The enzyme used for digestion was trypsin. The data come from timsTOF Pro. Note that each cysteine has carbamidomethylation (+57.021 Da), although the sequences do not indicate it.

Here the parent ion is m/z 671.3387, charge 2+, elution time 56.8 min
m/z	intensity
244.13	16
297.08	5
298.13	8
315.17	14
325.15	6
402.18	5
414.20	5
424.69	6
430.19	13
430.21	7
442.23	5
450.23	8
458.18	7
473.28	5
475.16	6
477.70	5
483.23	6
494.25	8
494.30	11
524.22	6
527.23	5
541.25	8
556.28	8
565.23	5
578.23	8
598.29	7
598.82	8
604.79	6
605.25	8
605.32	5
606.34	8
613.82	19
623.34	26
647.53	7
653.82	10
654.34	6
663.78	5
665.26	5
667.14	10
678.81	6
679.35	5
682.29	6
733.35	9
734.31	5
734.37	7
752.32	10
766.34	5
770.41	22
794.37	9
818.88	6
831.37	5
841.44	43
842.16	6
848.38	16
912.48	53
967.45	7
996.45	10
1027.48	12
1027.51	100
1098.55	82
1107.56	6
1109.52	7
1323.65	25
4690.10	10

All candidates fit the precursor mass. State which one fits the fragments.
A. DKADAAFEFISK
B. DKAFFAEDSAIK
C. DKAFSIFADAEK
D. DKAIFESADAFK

DKADAAFEFISK (A).

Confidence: confident, 99%
Marked peaks: 494.30 [y4], 623.34 [y5], 770.41 [y6], 841.44 [y7], 912.48 [y8], 1027.51 [y9], 1098.55 [y10], 613.82 [y11++], 244.13 [b2], 315.17 [b3], 430.19 [b4], 848.38 [b8], 424.69 [b8++], 598.29 [b11++], 605.32 [y11-NH3++], 298.13 [b3-NH3], 483.23 [b5-H2O]